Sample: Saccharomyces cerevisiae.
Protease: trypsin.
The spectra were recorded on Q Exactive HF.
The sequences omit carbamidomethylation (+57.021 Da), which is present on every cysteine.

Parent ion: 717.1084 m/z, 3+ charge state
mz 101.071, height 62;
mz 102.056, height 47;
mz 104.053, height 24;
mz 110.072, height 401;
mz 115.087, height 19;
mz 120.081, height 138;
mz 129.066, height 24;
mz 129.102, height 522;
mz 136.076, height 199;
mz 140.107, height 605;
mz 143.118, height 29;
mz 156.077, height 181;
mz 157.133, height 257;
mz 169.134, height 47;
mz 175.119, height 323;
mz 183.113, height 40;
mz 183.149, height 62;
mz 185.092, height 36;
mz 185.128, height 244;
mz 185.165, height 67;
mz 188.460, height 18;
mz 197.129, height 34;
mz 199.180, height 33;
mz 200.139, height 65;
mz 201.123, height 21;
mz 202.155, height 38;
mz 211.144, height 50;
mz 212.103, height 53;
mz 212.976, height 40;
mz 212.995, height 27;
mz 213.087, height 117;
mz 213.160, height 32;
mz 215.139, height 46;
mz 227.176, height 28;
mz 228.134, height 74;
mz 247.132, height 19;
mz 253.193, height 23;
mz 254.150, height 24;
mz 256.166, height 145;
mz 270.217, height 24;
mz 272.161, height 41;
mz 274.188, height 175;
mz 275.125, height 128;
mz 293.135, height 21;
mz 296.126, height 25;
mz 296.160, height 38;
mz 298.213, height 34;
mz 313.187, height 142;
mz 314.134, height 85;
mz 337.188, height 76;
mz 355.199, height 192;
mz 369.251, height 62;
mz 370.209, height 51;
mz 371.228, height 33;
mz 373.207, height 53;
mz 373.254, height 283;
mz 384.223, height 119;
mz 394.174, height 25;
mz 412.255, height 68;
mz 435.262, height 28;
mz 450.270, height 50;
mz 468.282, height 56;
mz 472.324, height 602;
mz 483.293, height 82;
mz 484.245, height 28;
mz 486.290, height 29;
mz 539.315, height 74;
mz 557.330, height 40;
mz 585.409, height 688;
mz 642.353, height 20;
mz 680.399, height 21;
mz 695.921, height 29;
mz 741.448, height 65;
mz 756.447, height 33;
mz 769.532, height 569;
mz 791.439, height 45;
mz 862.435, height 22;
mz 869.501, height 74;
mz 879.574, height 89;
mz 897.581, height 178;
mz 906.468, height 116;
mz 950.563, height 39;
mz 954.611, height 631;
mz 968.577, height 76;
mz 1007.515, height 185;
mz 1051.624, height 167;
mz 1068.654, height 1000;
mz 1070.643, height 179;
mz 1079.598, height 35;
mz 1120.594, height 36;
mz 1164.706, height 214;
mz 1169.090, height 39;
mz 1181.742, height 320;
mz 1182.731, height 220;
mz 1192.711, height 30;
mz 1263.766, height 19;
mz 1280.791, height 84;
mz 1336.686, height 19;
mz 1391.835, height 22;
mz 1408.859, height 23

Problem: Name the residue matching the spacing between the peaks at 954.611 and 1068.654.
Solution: The two peaks differ by 114.043; this matches asparagine (N), residue mass 114.043.

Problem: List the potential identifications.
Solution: LASTIAK(+56.03)QVLNGQK(+56.03)IVVVR (0.90)

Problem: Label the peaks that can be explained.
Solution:
101.07 Imm-Q
157.13 a(2)
175.12 y(1)
185.13 b(2)
185.17 int VL-28
197.13 int TI-18
200.14 int QV-28
213.16 int VL
215.14 int TI
228.13 int QV
254.15 b(3)-18
256.17 int AK(+56.03)
270.22 int K(+56.03)I-28
272.16 b(3)
274.19 y(2)
298.21 int K(+56.03)I
313.19 int K(+56.03)Q
355.20 b(4)-18
369.25 int IAK(+56.03)
370.21 int GQK(+56.03)
371.23 b(7)^2+
373.21 b(4)
373.25 y(3)
384.22 int AK(+56.03)Q
412.26 int K(+56.03)QV
435.26 b(8)^2+
468.28 b(5)-18
472.32 y(4)
483.29 int AK(+56.03)QV
486.29 b(5)
539.32 b(6)-18
557.33 b(6)
585.41 y(5)
741.45 b(7)
769.53 y(6)
869.50 b(8)
897.58 y(7)
950.56 b(9)-18
954.61 y(8)
968.58 b(9)
1051.62 y(9)-17
1068.65 y(9)
1164.71 y(10)-17
1181.74 y(10)
1263.77 y(11)-17
1280.79 y(11)
1391.84 y(12)-17
1408.86 y(12)

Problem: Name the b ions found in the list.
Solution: b2, b3, b4, b5, b6, b7, b8 and b9.